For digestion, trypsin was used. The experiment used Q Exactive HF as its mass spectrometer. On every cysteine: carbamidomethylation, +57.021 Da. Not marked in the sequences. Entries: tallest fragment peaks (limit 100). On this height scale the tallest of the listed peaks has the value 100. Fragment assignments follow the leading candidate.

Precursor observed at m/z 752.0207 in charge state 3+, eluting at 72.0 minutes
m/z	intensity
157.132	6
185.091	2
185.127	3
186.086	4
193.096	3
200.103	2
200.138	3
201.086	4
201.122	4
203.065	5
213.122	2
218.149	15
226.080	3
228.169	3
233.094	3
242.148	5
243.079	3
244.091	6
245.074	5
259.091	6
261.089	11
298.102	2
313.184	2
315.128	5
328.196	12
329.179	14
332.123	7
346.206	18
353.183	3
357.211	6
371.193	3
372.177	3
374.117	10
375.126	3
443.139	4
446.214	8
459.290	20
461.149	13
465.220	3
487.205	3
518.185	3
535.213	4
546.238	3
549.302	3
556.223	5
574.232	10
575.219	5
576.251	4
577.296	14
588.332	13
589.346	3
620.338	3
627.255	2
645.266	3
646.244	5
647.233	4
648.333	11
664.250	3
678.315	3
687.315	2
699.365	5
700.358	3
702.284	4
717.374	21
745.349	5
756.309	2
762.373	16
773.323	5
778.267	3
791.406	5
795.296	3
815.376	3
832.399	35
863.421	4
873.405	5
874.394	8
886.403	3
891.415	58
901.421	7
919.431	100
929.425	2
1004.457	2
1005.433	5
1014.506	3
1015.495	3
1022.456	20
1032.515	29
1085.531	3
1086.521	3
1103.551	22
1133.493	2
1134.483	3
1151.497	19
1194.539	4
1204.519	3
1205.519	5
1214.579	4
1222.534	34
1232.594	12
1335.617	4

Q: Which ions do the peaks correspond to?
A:
m/z 218.149: y2
m/z 346.206: y3
m/z 459.290: y4
m/z 588.332: y5
m/z 717.374: y6
m/z 832.399: y7
m/z 919.431: y8
m/z 1032.515: y9
m/z 1103.551: y10
m/z 1232.594: y11
m/z 228.169: b2
m/z 357.211: b3
m/z 577.296: b5
m/z 648.333: b6
m/z 762.373: b7
m/z 891.415: b8
m/z 446.214: b8(2+)
m/z 1022.456: b9
m/z 1151.497: b10
m/z 576.251: b10(2+)
m/z 1222.534: b11
m/z 1335.617: b12
m/z 200.138: y2-H2O
m/z 201.122: y2-NH3
m/z 328.196: y3-H2O
m/z 329.179: y3-NH3
m/z 699.365: y6-H2O
m/z 815.376: y7-NH3
m/z 901.421: y8-H2O
m/z 1014.506: y9-H2O
m/z 1015.495: y9-NH3
m/z 1085.531: y10-H2O
m/z 1086.521: y10-NH3
m/z 1214.579: y11-H2O
m/z 745.349: b7-NH3
m/z 873.405: b8-H2O
m/z 874.394: b8-NH3
m/z 1005.433: b9-NH3
m/z 1133.493: b10-H2O
m/z 1204.519: b11-H2O
m/z 549.302: a5
m/z 620.338: a6
m/z 863.421: a8
m/z 1194.539: a11
m/z 157.132: int AL-CO
m/z 185.127: int AL
m/z 186.086: int AN
m/z 200.103: int QA
m/z 201.086: int EA
m/z 203.065: int SD
m/z 226.080: int NE-H2O
m/z 233.094: int EM-CO
m/z 242.148: int LQ
m/z 243.079: int EM-H2O
m/z 244.091: int NE
m/z 245.074: int DE
m/z 259.091: int EE
m/z 261.089: int EM
m/z 313.184: int LQA
m/z 315.128: int ANE
m/z 332.123: int MEA
m/z 353.183: int ELQ-H2O
m/z 371.193: int ELQ
m/z 372.177: int EEL
m/z 374.117: int DEE
m/z 461.149: int SDEE

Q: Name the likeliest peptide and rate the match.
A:
#1 KVEGYANEMEALSDEELQAK (confidence 0.99)

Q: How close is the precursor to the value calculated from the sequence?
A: m/z calculated: 752.0230. Resulting error: -3.0 ppm.

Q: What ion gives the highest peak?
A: m/z: 919.431 | Ion: y8 | Description: the last 8 residues (SDEELQAK), charge 1+

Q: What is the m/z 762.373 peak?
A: m/z 762.373, ion b7, the first 7 residues (KVEGYAN), charge 1+.